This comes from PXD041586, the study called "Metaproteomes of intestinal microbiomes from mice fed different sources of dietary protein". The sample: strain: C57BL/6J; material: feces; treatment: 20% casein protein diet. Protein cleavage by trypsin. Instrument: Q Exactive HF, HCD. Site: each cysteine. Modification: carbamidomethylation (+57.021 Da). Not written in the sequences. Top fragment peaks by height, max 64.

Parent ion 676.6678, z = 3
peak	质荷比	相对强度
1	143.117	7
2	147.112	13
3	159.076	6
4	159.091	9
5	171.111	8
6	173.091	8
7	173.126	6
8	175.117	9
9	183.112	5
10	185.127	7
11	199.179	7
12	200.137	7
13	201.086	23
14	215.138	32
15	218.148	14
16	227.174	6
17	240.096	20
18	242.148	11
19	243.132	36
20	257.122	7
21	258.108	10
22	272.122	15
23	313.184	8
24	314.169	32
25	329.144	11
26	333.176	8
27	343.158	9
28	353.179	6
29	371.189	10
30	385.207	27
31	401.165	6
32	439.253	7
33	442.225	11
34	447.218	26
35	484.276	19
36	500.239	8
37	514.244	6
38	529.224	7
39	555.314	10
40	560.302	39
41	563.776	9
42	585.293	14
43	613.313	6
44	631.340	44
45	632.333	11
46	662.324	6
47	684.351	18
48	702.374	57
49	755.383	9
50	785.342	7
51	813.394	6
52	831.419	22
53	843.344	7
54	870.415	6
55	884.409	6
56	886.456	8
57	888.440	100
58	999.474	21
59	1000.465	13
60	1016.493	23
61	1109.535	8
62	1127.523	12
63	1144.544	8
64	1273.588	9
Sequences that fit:
* LEAAVAEAEQQGEAALNDAK [80%]
* LEGAIAEAEQQGEAALNDAK [15%]
Fragment annotation, taking the likeliest candidate:
143.12 int(AV-28)
147.11 y(1)
171.11 int(AV)
173.09 int(EA-28)
185.13 int(AL)
200.14 y(2)-18
201.09 int(EA)
215.14 a(2)
218.15 y(2)
240.10 int(EQ-18)
242.15 int(AAV)
243.13 b(2)
257.12 int(QQ)
258.11 int(EQ)
272.12 int(EAA)
313.18 int(AAVA)
314.17 b(3)
329.14 int(AEQ)
333.18 y(3)
343.16 int(LND)
371.19 int(EAAV)
385.21 b(4)
401.17 int(AEAE)
447.22 y(4)
484.28 b(5)
500.24 y(10)-17^2
555.31 b(6)
560.30 y(5)
563.78 y(11)-18^2
631.34 y(6)
684.35 b(7)
702.37 y(7)
755.38 b(8)
813.39 y(8)-18
831.42 y(8)
870.42 y(9)-18
884.41 y(18)-18^2
888.44 y(9)
999.47 y(10)-17
1016.49 y(10)
1127.52 y(11)-17
1144.54 y(11)
1273.59 y(12)